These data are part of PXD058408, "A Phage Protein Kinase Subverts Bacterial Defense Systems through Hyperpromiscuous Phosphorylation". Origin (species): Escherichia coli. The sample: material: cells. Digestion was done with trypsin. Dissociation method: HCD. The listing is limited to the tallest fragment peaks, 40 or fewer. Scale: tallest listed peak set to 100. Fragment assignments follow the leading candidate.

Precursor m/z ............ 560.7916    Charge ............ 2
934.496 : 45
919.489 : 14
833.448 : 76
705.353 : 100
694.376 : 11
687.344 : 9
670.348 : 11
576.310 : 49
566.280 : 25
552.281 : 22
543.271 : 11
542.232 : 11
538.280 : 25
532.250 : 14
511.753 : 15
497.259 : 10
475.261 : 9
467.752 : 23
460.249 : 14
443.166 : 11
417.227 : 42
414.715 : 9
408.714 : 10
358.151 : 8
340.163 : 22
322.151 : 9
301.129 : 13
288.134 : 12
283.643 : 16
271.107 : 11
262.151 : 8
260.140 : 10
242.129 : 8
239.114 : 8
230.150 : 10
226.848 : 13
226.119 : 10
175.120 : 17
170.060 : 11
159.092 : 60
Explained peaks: {"175.120": "y1 +R", "262.151": "y2 +S", "475.261": "y4 +NV", "576.310": "y5 +T", "705.353": "y6 +E", "833.448": "y7 +K", "417.227": "y7++", "934.496": "y8 +T", "467.752": "y8++", "288.134": "b2 +WT", "687.344": "y6-H2O", "408.714": "y7-NH3++", "260.140": "a2", "552.281": "p-NH3++", "230.150": "internal TK", "159.092": "W immonium"}
Match: WTKETNVSR
Match probability: 0.99
Formula: C48H77N15O16
Calculated monoisotopic mass: 1119.5673 Da
Precursor mass error: +1.2 ppm
Share of listed intensity explained: 62%
Bond coverage: 7 of 8
Taxon: Escherichia coli